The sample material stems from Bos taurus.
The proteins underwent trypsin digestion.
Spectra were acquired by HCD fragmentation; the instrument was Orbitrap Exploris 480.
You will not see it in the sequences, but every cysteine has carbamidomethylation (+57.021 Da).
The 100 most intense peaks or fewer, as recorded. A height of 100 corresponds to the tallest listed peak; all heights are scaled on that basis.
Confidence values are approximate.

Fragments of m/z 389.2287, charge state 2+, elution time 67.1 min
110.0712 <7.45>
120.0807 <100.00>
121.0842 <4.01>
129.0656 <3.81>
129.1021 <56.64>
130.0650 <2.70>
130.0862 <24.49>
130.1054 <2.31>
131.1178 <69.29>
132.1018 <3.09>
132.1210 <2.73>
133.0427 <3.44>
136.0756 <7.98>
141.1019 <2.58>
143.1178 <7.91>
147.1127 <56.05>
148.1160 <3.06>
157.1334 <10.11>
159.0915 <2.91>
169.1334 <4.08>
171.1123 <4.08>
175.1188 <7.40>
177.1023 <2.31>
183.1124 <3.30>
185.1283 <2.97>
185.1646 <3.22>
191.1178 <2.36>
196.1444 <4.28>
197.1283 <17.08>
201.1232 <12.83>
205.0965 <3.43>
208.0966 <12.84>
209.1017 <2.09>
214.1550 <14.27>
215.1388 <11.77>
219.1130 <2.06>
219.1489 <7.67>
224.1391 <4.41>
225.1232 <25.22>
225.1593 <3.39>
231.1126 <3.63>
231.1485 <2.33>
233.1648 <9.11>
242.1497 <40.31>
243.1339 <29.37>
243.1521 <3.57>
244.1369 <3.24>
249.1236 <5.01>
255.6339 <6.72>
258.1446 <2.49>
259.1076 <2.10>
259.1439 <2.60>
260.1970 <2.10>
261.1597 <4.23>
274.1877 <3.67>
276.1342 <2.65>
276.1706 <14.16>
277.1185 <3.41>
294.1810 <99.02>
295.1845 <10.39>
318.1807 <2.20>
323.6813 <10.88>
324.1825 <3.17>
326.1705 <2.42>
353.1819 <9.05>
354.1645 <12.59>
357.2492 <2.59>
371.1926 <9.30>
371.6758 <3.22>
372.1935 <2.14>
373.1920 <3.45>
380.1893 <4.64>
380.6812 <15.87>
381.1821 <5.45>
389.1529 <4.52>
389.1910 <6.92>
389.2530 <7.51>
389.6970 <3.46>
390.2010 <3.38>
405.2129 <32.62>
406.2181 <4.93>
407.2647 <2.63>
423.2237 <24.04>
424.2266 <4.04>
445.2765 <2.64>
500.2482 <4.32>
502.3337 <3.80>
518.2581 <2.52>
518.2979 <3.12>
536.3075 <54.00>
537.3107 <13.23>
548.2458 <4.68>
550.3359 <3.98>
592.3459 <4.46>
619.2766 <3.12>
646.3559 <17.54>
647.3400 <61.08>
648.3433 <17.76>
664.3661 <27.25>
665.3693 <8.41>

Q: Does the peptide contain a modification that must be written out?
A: Negative.

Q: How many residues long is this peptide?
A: Number of residues: 7.

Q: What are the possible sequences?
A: LAGEFLK (prob. 98%)

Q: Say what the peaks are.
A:
- 120.0807: immonium F
- 647.3400: y6-NH3
- 129.1021: y1-H2O
- 147.1127: y1
- 536.3075: y4
- 242.1497: b3
- 664.3661: y6
- 130.0862: y1-NH3
- 648.3433: y6-NH3 isotope
- 646.3559: y6-H2O
- 214.1550: a3
- 537.3107: y4 isotope
- 323.6813: y6-H2O++
- 157.1334: a2
- 371.1926: b4
- 233.1648: int(FL-CO)
- 353.1819: b4-H2O
- 665.3693: y6 isotope
- 389.2530: y3-H2O
- 249.1236: int(EF-CO)
- 224.1391: b3-H2O
- 500.2482: b5-H2O
- 261.1597: int(FL)
- 121.0842: immonium F isotope
- 129.0656: int(AG)
- 243.1521: b3 isotope
- 277.1185: int(EF)
- 390.2010: int(EFL)
- 324.1825: y6-H2O++ isotope
- 518.2979: y4-H2O
- 148.1160: y1 isotope
- 185.1283: b2
- 407.2647: y3
- 518.2581: b5
- 130.1054: y1-H2O isotope
- 372.1935: int(EFL-H2O)
- 259.1076: int(EF-H2O)
- 260.1970: y2

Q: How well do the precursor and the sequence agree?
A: Compared with the calculated m/z (389.2289), the error amounts to -0.5 ppm.

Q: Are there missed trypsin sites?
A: No site was missed.

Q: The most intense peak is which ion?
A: The ion observed at m/z 120.0807 is immonium F. It represents the immonium ion of phenylalanine.

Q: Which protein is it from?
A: Probable ATP-dependent RNA helicase DDX4 (DDX4, Q5W5U4), residues 493 to 499 (shared; other genes: 1).